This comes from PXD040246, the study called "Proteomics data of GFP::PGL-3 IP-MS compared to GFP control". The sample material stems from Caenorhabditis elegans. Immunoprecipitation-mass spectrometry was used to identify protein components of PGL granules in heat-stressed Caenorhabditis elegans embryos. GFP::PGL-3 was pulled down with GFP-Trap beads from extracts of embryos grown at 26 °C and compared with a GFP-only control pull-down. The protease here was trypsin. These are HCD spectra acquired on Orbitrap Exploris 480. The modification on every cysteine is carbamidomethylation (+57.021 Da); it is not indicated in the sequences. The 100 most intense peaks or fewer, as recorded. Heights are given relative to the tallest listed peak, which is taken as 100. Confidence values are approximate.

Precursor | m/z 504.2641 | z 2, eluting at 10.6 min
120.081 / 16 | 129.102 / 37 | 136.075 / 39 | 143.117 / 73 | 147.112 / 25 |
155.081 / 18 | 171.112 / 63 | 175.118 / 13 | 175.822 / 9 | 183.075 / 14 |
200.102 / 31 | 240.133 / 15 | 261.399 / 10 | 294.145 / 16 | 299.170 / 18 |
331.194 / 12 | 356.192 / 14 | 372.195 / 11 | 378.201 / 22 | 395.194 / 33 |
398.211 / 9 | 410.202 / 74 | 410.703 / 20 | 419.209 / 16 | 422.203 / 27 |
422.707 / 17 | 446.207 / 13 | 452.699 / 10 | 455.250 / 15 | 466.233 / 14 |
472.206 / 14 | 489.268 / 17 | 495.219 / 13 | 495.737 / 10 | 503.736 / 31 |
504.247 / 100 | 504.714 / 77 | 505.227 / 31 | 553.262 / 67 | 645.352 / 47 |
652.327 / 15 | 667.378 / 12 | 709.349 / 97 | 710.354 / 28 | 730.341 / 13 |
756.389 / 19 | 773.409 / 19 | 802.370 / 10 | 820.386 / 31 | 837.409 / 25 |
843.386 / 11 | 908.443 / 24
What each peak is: {"129.102": "y1-H2O", "143.117": "a2", "147.112": "y1", "171.112": "b2", "200.102": "int(AQ)", "294.145": "y2", "299.170": "b3", "331.194": "y3-CH4SO", "356.192": "b4", "395.194": "y3", "410.202": "y8-H2O++", "410.703": "y8-H2O++ M+1", "419.209": "y8++", "446.207": "y9-NH3++", "466.233": "y4", "489.268": "y5-CH4SO", "553.262": "y5", "645.352": "y7-CH4SO", "652.327": "y6", "709.349": "y7", "710.354": "y7 M+1", "773.409": "y8-CH4SO", "820.386": "y8-NH3", "837.409": "y8", "843.386": "b9-H2O", "908.443": "y9"}
ID: VAQGVSATM(ox)K
P(correct): 99%
PTMs: oxidation on M9
Precursor error: +1.9 ppm
Backbone bonds with an ion: 9 of 9
Neutral mass: 1006.514 Da
Order not fixed by the main ion series: none